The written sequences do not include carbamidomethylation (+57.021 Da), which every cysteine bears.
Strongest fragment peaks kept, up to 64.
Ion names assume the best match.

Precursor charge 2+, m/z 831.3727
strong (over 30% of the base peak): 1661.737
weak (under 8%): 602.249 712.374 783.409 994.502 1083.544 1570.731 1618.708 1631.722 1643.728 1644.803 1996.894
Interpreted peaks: no assignments
Putative peptide: no peptide assigned
Precursor neutral mass: 1660.731 Da

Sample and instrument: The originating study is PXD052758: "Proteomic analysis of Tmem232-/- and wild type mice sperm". Sample organism: Mus musculus. Sample conditions: material: sperm from caudal epididymis; time: 8 weeks old; multiplexed genotypes: Tmem232 knockout and wild type. Digestion of the proteins employed trypsin. Measurements were performed with timsTOF Pro as the instrument. Multiply charged fragments may be listed at their singly charged m/z, since the data were charge-deconvoluted.